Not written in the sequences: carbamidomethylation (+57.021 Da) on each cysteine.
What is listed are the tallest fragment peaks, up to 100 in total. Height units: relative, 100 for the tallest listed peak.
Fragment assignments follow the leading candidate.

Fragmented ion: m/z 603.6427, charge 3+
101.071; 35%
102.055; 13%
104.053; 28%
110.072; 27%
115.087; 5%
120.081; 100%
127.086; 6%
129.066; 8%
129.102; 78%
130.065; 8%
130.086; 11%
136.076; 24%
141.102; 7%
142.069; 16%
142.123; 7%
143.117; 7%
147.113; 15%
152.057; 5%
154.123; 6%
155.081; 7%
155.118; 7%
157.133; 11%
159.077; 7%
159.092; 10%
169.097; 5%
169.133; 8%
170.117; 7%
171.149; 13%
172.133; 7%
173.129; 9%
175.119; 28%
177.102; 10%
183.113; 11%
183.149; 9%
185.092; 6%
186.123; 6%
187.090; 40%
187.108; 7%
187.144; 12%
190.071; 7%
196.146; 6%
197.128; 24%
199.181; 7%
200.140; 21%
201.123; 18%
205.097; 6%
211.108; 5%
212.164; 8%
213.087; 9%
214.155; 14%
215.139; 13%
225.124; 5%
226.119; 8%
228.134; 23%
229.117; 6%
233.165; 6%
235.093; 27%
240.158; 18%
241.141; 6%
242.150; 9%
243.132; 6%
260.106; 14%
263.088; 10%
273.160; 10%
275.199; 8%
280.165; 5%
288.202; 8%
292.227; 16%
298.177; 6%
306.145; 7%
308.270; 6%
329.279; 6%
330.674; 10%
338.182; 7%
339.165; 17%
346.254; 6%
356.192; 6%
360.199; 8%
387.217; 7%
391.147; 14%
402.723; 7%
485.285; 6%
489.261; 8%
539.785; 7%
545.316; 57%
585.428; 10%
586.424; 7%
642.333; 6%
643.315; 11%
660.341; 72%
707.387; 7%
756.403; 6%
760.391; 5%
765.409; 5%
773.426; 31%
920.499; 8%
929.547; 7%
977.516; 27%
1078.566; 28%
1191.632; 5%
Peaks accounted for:
* 175.119 = y1 +R
* 360.199 = y3 +NA
* 545.316 = y5 +GK
* 273.160 = y5^2
* 660.341 = y6 +N(deam)
* 330.674 = y6^2
* 773.426 = y7 +L
* 387.217 = y7^2
* 920.499 = y8 +F
* 977.516 = y9 +G
* 489.261 = y9^2
* 1078.566 = y10 +T
* 539.785 = y10^2
* 263.088 = b2 +MM
* 391.147 = b3 +Q
* 643.315 = y6-NH3
* 756.403 = y7-NH3
* 765.409 = y14-NH3^2
* 235.093 = a2
* 306.145 = internal TGF
* 356.192 = internal QIN
* 101.071 = Q immonium
* 104.053 = M immonium
* 120.081 = F immonium
Possible sequences:
1) MMQINLTGFLN(deam)GKNAR: 0.99
Mods: deamidation on N11
Theoretical neutral mass: 1807.9073 Da
Precursor error: -0.6 ppm
Share of listed intensity explained: 40%
Taxon: Homo sapiens
Neutral mass: 1807.906 Da

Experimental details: organism=Homo sapiens. Sample conditions: material: peripheral blood mononuclear cells; treatment: inflammatory stimulation; extract: nuclear proteins; method: Q Exactive LC-MS/MS. The peptides result from digestion with trypsin. Precursors were fragmented using HCD.